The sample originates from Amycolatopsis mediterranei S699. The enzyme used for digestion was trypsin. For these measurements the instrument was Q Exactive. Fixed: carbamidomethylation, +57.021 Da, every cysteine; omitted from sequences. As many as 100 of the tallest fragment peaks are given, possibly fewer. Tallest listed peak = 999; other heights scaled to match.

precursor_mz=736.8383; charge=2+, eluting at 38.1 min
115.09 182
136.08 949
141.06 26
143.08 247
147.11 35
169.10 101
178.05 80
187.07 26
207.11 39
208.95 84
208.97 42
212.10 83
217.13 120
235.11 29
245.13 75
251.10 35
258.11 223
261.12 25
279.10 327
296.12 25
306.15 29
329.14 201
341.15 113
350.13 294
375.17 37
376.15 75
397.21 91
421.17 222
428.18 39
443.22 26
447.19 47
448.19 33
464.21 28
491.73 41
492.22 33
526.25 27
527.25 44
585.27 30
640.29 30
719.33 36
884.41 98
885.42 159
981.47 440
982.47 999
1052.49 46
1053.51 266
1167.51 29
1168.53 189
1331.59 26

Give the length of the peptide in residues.
13 residues in total.

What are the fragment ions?
115.09 (a2), 136.08 (imm(Y)), 143.08 (b2), 147.11 (y1), 306.15 (b3), 341.15 (internal-PNE), 350.13 (internal-AYD), 397.21 (y3), 421.17 (b4), 428.18 (internal-PNES), 447.19 (internal-YDAP), 464.21 (a5), 492.22 (b5), 526.25 (y4), 585.27 (internal-PFPNE), 640.29 (y5), 719.33 (y6-H2O), 884.41 (y7), 981.47 (y8), 1052.49 (y9), 1167.51 (y10)

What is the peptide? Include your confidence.
1) AAYDAPFPNESYK - 99%

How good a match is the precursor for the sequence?
A theoretical m/z of 736.8383 puts the error at +0.1 ppm.

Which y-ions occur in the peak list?
y1, y3, y4, y5, y7, y8, y9 and y10.